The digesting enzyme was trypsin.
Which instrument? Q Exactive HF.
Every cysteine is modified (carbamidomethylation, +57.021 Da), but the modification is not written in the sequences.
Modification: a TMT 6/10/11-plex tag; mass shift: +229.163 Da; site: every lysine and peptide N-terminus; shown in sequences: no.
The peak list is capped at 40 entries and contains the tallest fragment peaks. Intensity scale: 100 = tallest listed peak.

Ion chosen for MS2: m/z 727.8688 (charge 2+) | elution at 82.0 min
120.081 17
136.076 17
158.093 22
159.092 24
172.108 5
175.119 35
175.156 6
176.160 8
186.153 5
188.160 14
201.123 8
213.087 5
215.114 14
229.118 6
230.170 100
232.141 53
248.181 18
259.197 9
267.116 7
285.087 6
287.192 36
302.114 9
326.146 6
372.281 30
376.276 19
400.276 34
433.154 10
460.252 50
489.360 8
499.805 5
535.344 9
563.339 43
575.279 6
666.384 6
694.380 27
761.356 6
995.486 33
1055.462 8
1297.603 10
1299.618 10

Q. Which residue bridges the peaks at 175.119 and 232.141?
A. With a residue mass of 57.021, glycine (G) matches the gap of 57.022.

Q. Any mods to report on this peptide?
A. Negative.

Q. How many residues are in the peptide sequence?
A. Residue count: 10.

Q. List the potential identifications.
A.
1. GIYMWDVEGR (0.99)

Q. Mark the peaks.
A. y1 175.119; y2 232.141; y4 460.252; y5 575.279; y6 761.356; y8 1055.462; b1 287.192; b2 400.276; b3 563.339; b4 694.380; b6 995.486; y1-NH3 158.093; y2-NH3 215.114; a1 259.197; a2 372.281; a3 535.344; a4 666.384; int. VE-CO 201.123; int. VE 229.118; int. WD 302.114; int. MWD 433.154; imm. Y 136.076; imm. W 159.092; tag ion 230.170

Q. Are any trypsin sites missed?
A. None.

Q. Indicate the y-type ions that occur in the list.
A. y1, y2, y4, y5, y6 and y8.